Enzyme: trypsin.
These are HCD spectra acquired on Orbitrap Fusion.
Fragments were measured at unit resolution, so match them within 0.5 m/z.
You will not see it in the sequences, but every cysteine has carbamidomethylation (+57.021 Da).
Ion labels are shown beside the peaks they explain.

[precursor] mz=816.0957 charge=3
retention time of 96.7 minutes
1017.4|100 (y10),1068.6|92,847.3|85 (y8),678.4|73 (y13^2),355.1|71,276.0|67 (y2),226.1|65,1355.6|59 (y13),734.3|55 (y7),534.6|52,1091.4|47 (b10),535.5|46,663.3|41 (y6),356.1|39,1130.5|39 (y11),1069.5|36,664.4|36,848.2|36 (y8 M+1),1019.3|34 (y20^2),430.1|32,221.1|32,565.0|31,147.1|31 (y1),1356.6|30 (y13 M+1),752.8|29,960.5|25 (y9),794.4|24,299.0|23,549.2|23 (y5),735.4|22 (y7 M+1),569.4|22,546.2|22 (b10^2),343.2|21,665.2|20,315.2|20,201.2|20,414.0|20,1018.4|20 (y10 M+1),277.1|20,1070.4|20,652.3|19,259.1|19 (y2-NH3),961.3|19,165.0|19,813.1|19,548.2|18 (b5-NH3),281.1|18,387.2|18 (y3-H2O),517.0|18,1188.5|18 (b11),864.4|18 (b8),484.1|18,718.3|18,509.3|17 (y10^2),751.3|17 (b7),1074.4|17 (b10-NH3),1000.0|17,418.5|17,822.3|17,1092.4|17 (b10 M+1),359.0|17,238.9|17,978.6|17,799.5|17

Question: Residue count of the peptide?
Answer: 23 residues long.

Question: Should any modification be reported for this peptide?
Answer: Yes. Modification list: oxidation on M3.

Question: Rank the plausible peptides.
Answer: FNM(+15.99)GVVSLNLPQIGILANGSEEK, 99%

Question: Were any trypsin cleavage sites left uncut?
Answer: None present.

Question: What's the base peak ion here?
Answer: m/z 1017.4 is due to y10, that is, the last 10 residues (GILANGSEEK), charge 1+.

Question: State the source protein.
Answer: Anaerobic ribonucleoside-triphosphate reductase (nrdD, D6GQE0), residues 420 to 442.